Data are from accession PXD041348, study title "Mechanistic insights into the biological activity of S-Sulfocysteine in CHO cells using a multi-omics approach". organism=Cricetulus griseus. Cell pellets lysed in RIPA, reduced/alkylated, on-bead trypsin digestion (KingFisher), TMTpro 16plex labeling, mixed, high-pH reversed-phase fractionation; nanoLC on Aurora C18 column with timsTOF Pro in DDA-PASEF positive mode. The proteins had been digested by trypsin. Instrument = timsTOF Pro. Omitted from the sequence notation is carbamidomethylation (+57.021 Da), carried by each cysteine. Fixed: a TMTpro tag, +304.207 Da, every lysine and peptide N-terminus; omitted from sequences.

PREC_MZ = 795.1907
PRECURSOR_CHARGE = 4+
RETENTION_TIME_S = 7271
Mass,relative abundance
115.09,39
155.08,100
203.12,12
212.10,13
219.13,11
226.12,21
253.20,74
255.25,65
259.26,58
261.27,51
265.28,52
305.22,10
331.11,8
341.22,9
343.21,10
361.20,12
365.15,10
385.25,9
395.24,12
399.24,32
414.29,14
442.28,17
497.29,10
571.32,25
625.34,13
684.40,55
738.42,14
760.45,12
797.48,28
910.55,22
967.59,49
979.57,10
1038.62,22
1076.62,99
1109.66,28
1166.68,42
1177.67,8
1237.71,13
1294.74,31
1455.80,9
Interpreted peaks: 155.08 [int. GP] | 212.10 [int. GPG] | 226.12 [int. QP] | 305.22 [tag ion] | 399.24 [b4++] | 442.28 [b1+] | 571.32 [b2+] | 625.34 [y6+] | 684.40 [b3+] | 738.42 [y7+] | 797.48 [b4+] | 967.59 [b6+] | 979.57 [y10+] | 1038.62 [b7+] | 1076.62 [y11+] | 1109.66 [b8+] | 1166.68 [b9+] | 1177.67 [y12+] | 1237.71 [b10+] | 1294.74 [b11+] | 1455.80 [y15-H2O+]
Possible sequences:
1. HELLLGAAGAGPGAGQPQATPGALLQAGPPR	almost certain, 99%
Explained intensity: 57%
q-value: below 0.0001
Protein match: U5 small nuclear ribonucleoprotein 40 kDa protein (Snrnp40, A0A8C2LIM2)
Protein's organism: Cricetulus griseus
Observed mass: 3176.734 Da
Residues whose order the peaks leave open: L5-G6, P12-A19, G22-L24, Q26-R31